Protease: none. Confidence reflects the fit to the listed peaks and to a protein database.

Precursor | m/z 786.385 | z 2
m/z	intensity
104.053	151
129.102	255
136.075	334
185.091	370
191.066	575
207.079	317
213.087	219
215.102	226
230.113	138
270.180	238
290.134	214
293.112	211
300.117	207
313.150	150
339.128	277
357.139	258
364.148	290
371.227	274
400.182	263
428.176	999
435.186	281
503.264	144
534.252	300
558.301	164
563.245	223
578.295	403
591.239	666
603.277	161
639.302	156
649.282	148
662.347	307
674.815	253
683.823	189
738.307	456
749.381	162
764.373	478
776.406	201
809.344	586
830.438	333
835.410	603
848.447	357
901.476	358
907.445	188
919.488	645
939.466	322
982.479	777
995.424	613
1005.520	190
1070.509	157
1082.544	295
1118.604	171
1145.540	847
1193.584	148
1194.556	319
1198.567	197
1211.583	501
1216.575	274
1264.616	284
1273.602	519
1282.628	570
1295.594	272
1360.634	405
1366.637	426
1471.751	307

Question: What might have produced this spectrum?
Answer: GVITQYSVAYEAVDG (secure, 99%)

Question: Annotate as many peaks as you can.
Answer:
191.066 → y2
290.134 → y3
270.180 → b3
371.227 → b4
662.347 → b6
749.381 → b7
848.447 → b8
919.488 → b9
1082.544 → b10
1211.583 → b11
1282.628 → b12
830.438 → b8-H2O
901.476 → b9-H2O
1193.584 → b11-H2O
1194.556 → b11-NH3
1264.616 → b12-H2O
129.102 → a2
364.148 → internal AYE
435.186 → internal AYEA
136.075 → imm Y
Likely interfering peptide: DPSGAYFAWKATAMG (2+, m/z 786.86): y2 207.079, b2 213.087, b3 300.117, b4 357.139, b5 428.176, y6 578.295, b6 591.239, b7 738.307, y7 764.373, b8 809.344, y8 835.410, y9 982.479, b9 995.424, y10 1145.540, y11 1216.575, y12 1273.602, b12 1295.594, y13 1360.634, b13 1366.637